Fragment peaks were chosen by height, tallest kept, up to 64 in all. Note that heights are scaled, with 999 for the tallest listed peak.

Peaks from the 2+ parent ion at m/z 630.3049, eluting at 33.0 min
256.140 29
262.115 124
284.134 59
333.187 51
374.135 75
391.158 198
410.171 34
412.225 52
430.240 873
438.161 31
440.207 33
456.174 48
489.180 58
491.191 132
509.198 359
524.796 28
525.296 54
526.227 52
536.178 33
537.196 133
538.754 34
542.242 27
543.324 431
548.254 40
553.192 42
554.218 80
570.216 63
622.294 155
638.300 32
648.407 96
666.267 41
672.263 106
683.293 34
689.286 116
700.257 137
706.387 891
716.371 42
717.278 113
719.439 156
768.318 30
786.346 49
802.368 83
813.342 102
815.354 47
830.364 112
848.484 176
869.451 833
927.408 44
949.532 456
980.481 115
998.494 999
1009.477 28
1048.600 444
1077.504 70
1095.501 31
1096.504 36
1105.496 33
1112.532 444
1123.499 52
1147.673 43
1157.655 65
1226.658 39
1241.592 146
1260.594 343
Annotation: 333.187 is y2; 430.240 is y3; 543.324 is y4; 706.387 is y5; 869.451 is y6; 998.494 is y7; 1112.532 is y8; 262.115 is b2; 391.158 is b3; 554.218 is b4; 717.278 is b5; 830.364 is b6; 927.408 is b7; 980.481 is y7-H2O; 548.254 is y8-NH3++; 374.135 is b3-NH3; 537.196 is b4-NH3; 700.257 is b5-NH3; 813.342 is b6-NH3; 526.227 is a4; 689.286 is a5; 802.368 is a6; 256.140 is PW-CO internal; 284.134 is PW internal; 438.161 is EYY-H2O internal; 456.174 is EYY internal; 570.216 is NEYY internal
Candidate peptides:
#1 FNEYYLPWK, probability 99%
Chemical formula: C64H82N12O15 | Backbone bonds with an ion: 7 of 8 | Protein match: NADH dehydrogenase [ubiquinone] 1 beta subcomplex subunit 7 (PDIGIT_LOCUS5394, A0A9W4UCS5) | Taxon: Periconia digitata | Precursor neutral mass: 1258.595 Da

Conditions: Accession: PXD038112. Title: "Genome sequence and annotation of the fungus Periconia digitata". Species: Periconia digitata. Sample conditions: strain: Y3 (CNCM I-4278); material: mycelium. The digestion used trypsin. The experiment used timsTOF Pro as its mass spectrometer.